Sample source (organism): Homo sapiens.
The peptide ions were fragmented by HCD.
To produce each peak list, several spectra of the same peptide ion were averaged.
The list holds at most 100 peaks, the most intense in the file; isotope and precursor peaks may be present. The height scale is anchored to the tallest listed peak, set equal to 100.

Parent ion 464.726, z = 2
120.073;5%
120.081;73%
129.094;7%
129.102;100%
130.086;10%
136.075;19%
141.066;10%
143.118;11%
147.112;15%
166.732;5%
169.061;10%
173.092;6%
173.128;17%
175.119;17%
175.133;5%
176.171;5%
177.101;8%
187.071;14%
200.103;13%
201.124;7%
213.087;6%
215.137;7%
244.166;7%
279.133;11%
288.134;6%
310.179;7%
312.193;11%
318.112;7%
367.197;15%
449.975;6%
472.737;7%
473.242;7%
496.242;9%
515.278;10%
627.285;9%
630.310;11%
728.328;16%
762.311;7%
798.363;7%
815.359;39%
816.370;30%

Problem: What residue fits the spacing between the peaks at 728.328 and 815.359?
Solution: The observed gap, 87.031, agrees with the residue mass of serine (S), 87.032.

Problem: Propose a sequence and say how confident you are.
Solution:
1. ISTMEGYK - near certain, 99%

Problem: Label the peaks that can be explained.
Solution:
  147.11 y1
  310.18 y2
  367.20 y3
  496.24 y4
  627.29 y5
  728.33 y6
  815.36 y7
  201.12 b2
  129.10 y1-H2O
  130.09 y1-NH3
  173.13 a2
  318.11 internal MEG
  136.08 imm. Y
  816.37 y7 iso1

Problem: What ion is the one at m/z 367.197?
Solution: mz=367.197; ion=y3; description=the last 3 residues (GYK), charge 1+

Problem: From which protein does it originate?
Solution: Gamma-glutamyl hydrolase (GGH, Q92820), residues 228 to 235.